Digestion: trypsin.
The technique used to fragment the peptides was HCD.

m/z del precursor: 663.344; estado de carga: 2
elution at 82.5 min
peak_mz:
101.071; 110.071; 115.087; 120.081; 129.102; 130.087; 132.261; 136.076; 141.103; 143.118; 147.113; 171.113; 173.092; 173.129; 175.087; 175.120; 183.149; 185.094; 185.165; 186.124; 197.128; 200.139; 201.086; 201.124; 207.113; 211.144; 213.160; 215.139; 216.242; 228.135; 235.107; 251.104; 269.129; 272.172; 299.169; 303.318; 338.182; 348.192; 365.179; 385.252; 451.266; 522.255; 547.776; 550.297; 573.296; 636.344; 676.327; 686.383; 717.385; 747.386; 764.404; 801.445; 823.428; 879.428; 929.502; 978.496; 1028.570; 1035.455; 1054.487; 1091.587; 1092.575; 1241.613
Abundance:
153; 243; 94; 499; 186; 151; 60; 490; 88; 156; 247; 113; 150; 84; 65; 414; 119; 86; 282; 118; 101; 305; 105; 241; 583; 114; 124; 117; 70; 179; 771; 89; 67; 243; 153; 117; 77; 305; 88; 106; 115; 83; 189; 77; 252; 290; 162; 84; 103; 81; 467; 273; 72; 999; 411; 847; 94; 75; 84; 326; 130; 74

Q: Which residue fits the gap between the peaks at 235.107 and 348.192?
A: Spacing 113.085 -> leucine or isoleucine (L/I), residue mass 113.084.

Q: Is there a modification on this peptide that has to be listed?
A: No, none to report.

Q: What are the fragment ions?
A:
  101.07 immonium Q
  120.08 immonium F
  136.08 immonium Y
  175.12 y1
  185.17 internal IV-CO
  207.11 a2
  213.16 internal IV
  235.11 b2
  299.17 internal GQI
  338.18 y2
  348.19 b3
  451.27 y3
  636.34 y5
  747.39 y6-NH3
  764.40 y6
  879.43 y7
  978.50 y8
  1091.59 y9

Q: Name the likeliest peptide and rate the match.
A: SFIVDQGQIYR
Estimated probability: 99%

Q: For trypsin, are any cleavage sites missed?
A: Count: 0.